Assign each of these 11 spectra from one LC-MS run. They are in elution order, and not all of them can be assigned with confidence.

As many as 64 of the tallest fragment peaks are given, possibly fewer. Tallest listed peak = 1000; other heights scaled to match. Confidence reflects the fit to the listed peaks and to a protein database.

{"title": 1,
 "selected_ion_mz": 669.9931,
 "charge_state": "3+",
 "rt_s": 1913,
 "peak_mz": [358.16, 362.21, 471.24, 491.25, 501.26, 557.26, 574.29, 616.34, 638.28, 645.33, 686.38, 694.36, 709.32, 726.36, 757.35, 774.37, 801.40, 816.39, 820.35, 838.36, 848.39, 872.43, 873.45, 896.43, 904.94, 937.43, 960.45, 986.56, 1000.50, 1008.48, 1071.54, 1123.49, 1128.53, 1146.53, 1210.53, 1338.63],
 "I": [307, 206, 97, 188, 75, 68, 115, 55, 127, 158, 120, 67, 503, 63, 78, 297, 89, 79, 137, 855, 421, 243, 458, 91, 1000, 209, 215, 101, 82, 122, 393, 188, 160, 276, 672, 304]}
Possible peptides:
- AQLDELKSDAVEAM[Oxidation]ESQK [high]
Bonds covered: 13 of 17
Matched peaks: 362.21 y3, 491.25 y4, 638.28 y5, 709.32 y6, 838.36 y7, 937.43 y8, 1008.48 y9, 1123.49 y10, 1210.53 y11, 1338.63 y12, 726.36 y13++, 848.39 y15++, 904.94 y16++, 557.26 b5, 1000.50 b9, 1071.54 b10, 574.29 y5-CH4SO, 774.37 y7-CH4SO, 820.35 y7-H2O, 1146.53 y11-CH4SO, 694.36 y13-CH4SO++, 816.39 y15-CH4SO++, 960.45 y17-NH3++, 358.16 int(LDE), 471.24 int(LDEL)

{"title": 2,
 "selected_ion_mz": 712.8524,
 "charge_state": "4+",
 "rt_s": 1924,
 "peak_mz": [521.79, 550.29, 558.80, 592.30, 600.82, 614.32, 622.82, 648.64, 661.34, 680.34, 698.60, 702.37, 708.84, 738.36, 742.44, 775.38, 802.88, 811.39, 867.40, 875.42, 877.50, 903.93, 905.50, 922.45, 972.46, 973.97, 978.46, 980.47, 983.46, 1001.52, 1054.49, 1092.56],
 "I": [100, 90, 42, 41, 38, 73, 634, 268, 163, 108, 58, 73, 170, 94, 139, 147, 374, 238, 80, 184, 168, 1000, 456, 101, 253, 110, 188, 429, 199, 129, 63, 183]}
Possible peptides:
- RPFELVYHGQFDDSRPSSNSPVTGR [fairly high]
Bonds covered: 8 of 24
Matched peaks: 1001.52 y10, 622.82 y12++, 680.34 y13++, 811.39 y15++, 875.42 y16++, 903.93 y17++, 972.46 y18++, 648.64 y18+++, 742.44 b6, 905.50 b7, 521.79 b8++, 550.29 b9++, 614.32 b10++, 802.88 b13++, 877.50 a7

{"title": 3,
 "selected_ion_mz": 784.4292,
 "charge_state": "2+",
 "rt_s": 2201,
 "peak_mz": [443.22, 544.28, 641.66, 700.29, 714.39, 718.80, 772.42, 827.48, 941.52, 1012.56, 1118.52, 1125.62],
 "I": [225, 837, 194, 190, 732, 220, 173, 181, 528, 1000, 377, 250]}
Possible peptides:
- LAEEIANLGIPQGSR [fairly high]
Bonds covered: 6 of 14
Matched peaks: 544.28 y5, 714.39 y7, 827.48 y8, 941.52 y9, 1012.56 y10, 1125.62 y11, 443.22 b4

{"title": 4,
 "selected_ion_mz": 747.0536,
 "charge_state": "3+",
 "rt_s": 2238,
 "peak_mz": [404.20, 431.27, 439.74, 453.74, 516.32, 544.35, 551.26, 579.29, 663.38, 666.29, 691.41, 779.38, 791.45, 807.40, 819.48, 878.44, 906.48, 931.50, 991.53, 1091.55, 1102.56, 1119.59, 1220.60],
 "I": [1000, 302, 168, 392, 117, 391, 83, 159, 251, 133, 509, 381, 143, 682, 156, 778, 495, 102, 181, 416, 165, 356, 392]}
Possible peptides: no peptide assigned

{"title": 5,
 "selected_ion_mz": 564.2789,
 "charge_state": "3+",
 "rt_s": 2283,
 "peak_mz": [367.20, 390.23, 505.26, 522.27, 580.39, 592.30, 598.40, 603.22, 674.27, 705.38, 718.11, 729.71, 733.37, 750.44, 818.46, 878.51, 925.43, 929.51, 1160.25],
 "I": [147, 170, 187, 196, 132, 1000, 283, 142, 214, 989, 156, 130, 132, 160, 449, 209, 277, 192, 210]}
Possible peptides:
- AEGESEAAQLISDATAK [fairly high]
Bonds covered: 7 of 16
Matched peaks: 390.23 y4, 505.26 y5, 592.30 y6, 705.38 y7, 818.46 y8, 603.22 b6, 674.27 b7, 929.51 y9-NH3

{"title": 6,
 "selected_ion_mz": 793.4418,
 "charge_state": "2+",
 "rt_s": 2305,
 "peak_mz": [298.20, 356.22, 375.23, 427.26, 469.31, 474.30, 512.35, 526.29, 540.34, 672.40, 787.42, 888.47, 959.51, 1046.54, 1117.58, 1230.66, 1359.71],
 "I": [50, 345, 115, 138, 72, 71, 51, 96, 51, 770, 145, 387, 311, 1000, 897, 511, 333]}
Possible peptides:
- LLELASATDPTVLDK [high]
Bonds covered: 9 of 14
Matched peaks: 474.30 y4, 672.40 y6, 787.42 y7, 888.47 y8, 959.51 y9, 1046.54 y10, 1117.58 y11, 1230.66 y12, 1359.71 y13, 356.22 b3, 540.34 b5, 512.35 a5, 526.29 int(PTVLD)

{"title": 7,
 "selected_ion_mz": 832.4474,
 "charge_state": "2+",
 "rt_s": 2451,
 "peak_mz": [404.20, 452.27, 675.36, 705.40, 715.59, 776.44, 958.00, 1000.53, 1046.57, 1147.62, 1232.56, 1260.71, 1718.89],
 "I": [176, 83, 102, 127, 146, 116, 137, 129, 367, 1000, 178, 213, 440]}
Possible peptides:
- NFAAITGVNAGIASVMK [fairly high]
Bonds covered: 6 of 16
Matched peaks: 705.40 y7, 776.44 y8, 1046.57 y11, 1147.62 y12, 1260.71 y13, 404.20 b4, 675.36 b7

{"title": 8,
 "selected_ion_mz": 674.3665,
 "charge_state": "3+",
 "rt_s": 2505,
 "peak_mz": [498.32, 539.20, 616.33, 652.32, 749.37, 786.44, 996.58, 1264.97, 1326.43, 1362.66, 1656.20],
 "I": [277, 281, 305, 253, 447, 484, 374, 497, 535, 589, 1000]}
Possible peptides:
- LYPGGKFFDPLGLASDPVK [low]
Matched peaks: 786.44 y8, 996.58 y10, 616.33 b6

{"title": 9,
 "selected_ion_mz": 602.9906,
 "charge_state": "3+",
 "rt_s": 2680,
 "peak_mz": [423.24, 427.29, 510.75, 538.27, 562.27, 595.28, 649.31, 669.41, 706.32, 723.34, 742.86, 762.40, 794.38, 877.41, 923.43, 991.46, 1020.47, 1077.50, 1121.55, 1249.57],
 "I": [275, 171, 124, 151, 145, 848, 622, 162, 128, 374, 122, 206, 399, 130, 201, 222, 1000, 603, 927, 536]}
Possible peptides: no reliable match

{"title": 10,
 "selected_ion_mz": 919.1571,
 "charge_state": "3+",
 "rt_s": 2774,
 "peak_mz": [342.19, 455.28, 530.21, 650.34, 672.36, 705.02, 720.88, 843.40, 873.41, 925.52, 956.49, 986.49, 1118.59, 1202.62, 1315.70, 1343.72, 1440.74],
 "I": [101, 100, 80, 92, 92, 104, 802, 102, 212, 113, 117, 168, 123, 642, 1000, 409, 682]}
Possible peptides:
- FVLITVHDYNLPPFILSNGYFTGK [fairly high]
Bonds covered: 6 of 23
Matched peaks: 873.41 y8, 986.49 y9, 1343.72 y12, 672.36 y12++, 1440.74 y13, 720.88 y13++, 925.52 b8, 1202.62 b10, 1315.70 b11

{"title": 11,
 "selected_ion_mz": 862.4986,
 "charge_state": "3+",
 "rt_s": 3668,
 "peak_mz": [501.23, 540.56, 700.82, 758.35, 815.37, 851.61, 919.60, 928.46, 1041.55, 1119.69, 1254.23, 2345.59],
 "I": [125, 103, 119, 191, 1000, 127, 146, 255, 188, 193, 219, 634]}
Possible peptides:
- NIPINLVLAVVAEVVLLGGAEYYR [low]
Matched peaks: 758.35 y6, 815.37 y7, 928.46 y8, 1041.55 y9

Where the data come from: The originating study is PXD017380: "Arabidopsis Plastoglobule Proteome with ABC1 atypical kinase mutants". Origin (species): Arabidopsis thaliana. Sample details: strain: Col-0; time: 2.5 weeks growth; medium: soil, 16 hour photoperiod. Cleavage enzyme: trypsin. Source instrument: Q Exactive.